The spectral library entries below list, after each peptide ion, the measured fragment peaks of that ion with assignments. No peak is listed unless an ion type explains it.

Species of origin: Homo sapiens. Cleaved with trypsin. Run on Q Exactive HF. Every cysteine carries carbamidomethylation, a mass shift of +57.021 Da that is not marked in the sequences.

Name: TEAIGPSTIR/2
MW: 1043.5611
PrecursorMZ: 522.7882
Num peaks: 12
84.045 26 E-H2O immonium
86.097 45 L/I immonium
102.056 15 E immonium
175.120 12 y1
185.092 15 internal-PS
203.102 78 a2
231.097 100 b2
302.135 75 b3
513.778 17 precursor-H2O 2+
630.354 98 y6
743.440 37 y7
814.479 42 y8
Chance of being right: 0.99

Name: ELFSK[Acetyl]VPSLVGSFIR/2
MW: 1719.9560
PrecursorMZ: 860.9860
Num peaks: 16
120.081 40 F immonium
126.092 13 K(ac)-NH3 immonium
143.118 7 K(ac) immonium
175.119 10 y1
215.138 11 a2
240.132 10 internal-SK[Acetyl]-H2O
243.133 7 b2
258.145 13 internal-SK[Acetyl]
387.199 9 internal-FSK[Acetyl]-H2O
405.212 10 internal-FSK[Acetyl]
579.314 9 y5
957.537 9 y9-H2O
975.562 100 y9
1074.620 20 y10
1244.714 9 y11
1331.763 8 y12
Chance of being right: 0.99